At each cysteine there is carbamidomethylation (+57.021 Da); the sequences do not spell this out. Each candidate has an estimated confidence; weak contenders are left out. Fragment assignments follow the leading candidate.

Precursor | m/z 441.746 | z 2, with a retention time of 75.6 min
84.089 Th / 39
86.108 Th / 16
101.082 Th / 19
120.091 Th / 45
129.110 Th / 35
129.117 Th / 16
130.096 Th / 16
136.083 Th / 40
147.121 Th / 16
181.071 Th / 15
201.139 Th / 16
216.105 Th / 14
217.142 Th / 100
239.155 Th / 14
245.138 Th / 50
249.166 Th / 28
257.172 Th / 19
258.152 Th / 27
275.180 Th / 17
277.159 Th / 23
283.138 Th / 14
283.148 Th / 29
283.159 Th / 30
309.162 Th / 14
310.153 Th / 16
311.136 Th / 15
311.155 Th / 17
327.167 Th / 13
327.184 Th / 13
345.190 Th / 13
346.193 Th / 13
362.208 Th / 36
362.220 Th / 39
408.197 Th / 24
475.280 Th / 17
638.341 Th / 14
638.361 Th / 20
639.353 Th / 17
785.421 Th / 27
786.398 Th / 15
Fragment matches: y3 362.21 | y6 785.42 | b3 408.20 | y4 475.28 | y5 638.34
Best hit: PFYLSQK
P(correct): 55%
Observed mass: 881.477 Da

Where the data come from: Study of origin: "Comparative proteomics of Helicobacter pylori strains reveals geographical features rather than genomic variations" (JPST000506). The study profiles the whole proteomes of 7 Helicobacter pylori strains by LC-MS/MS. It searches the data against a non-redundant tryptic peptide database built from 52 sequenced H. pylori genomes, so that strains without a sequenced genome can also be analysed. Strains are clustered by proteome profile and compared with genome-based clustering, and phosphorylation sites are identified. The sample: organism: Helicobacter pylori. Digested with trypsin.